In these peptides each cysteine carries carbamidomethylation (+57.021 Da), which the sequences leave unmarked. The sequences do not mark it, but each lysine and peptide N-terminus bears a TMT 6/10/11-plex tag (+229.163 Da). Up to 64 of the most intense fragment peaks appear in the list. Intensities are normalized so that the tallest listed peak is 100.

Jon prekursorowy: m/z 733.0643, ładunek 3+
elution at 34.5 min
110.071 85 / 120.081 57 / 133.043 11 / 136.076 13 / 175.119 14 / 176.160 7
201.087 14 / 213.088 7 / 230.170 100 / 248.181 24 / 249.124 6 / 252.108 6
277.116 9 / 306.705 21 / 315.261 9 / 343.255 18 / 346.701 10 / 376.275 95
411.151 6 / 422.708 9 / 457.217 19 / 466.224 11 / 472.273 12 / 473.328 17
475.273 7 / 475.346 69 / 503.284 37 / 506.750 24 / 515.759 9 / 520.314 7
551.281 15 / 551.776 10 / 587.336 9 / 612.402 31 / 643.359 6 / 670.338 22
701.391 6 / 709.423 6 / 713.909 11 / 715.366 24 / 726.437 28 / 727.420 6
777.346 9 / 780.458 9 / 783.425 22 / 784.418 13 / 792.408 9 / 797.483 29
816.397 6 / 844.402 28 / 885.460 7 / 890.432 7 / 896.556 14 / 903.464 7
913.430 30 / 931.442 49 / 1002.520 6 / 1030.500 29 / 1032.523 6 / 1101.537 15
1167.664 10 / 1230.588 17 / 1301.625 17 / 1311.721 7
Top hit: ICPDESVAEAVANHVK
Probability: 99%
PTMs: only the fixed ones; Chemical formula: C89[13C]8H159N23[15N]2O30S; Theoretical neutral mass: 2196.1614 Da; Bonds covered: 14 of 15; Source protein: Interphotoreceptor matrix proteoglycan 2 (IMPG2, Q9BZV3); Observed mass: 2196.171 Da
Ions assigned:
110.071,immonium H
133.043,immonium C(cam)
201.087,internal AE
213.088,internal PD
230.170,whole tag
252.108,internal NH
306.705,y3(2+)
315.261,a1
343.255,b1
376.275,y1
475.346,y2
503.284,b2
612.402,y3
709.423,y4-NH3
715.366,b4
726.437,y4
780.458,y5-NH3
797.483,y5
844.402,b5
896.556,y6
913.430,b6-H2O
931.442,b6
1030.500,b7
1101.537,b8
1167.664,y9
1230.588,b9
1301.625,b10

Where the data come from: The sample is from Homo sapiens. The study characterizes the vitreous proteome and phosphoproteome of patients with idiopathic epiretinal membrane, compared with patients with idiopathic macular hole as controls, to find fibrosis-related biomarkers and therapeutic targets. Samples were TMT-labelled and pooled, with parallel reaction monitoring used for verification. Peptides were produced with trypsin as the protease. For these measurements the instrument was Orbitrap Exploris 480 and fragmentation was done by HCD.